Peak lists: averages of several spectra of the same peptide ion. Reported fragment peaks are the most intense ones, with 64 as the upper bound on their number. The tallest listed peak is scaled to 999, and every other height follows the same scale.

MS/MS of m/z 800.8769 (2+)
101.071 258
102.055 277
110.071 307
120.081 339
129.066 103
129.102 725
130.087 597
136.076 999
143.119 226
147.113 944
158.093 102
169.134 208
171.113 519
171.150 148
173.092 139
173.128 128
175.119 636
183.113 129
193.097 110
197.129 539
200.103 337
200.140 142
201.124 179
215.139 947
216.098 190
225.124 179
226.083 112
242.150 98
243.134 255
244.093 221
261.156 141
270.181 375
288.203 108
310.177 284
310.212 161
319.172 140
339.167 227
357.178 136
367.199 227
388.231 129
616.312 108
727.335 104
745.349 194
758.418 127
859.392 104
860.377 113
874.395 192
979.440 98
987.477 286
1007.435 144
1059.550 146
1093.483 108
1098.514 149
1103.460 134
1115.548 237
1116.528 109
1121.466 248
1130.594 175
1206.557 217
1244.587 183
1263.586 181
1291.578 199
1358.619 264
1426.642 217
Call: ELNEQLEENLGYK + a sodium ion in place of a proton (+21.982 Da) (site open), very high, 99%
Protein: Phosphoenolpyruvate carboxylase (ppc, P00864)
Peak labels:
101.071: imm(Q)
102.055: a1
129.102: y1-18
130.087: y1-17
136.076: imm(Y)
143.119: internal-LG-28
147.113: y1
171.113: internal-LG
215.139: a2
216.098: internal-NE-28
225.124: b2-18
226.083: internal-NE-18
242.150: internal-QL
243.134: b2
244.093: internal-NE
310.177: y2
339.167: b3-18
357.178: b3
367.199: y3
745.349: y6
874.395: y7
979.440: a8
987.477: y8
1007.435: b8
1093.483: a9
1098.514: y9-17
1103.460: b9-18
1115.548: y9
1121.466: b9
1244.587: y10
1263.586: a11
1291.578: b11
1358.619: y11

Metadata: The specimen is from Escherichia coli. MS2 fragmentation method: HCD.